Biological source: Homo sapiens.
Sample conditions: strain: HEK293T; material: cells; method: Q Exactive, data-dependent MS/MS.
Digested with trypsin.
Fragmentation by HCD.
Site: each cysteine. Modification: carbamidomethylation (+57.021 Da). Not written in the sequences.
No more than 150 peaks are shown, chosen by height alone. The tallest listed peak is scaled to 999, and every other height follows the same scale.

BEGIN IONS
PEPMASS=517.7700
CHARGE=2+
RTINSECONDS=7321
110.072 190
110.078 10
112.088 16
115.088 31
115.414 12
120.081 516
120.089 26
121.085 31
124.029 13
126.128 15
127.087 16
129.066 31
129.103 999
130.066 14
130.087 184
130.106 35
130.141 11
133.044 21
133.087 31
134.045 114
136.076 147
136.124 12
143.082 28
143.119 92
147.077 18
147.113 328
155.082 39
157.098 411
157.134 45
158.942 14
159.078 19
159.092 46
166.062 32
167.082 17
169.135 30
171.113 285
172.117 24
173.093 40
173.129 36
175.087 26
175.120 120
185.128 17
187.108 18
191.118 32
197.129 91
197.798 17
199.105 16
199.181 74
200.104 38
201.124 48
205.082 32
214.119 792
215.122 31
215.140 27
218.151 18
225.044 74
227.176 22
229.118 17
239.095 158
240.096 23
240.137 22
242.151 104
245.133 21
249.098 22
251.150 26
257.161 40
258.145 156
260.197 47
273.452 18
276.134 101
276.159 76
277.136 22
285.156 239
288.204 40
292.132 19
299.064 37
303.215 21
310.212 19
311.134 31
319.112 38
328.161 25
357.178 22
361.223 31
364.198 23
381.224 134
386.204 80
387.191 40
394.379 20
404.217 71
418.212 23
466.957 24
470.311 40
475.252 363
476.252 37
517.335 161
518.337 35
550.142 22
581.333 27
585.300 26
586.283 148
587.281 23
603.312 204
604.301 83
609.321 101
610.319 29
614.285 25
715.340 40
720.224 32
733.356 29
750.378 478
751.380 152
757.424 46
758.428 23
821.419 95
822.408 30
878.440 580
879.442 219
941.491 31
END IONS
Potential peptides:
#1 (+43.01)-LGAFQAQEK (99%)
Chemical formula: C45H71N13O15
Theoretical neutral mass: 1033.5193 Da
Error: +6.0 ppm
Source protein: DNA primase small subunit (PRIM1, P49642)
Residues: 96-104
Organism: Homo sapiens
Residues the ladder does not order: none
Fragment ions: 129.103 = a1, 214.119 = b2, 878.440 = y8, 120.081 = imm. F, 750.378 = y6, 157.098 = b1, 475.252 = y4, 147.113 = y1, 285.156 = b3, 879.442 = y8+i, 603.312 = y5, 130.087 = y1-NH3, 258.145 = y2-H2O, 751.380 = y6+i, 586.283 = y5-NH3, 276.134 = internal FQ, 821.419 = y7, 386.204 = y3-H2O, 276.159 = y2, 404.217 = y3, 387.191 = y3-NH3, 257.161 = a3, 200.104 = internal QA, 476.252 = y4+i, 130.106 = a1+i, 215.122 = b2+i, 129.066 = internal GA, 121.085 = imm. F+i, 733.356 = y6-NH3, 585.300 = y5-H2O, 328.161 = internal QAQ, 587.281 = y5-NH3+i, 418.212 = internal AFQA, 277.136 = internal FQ+i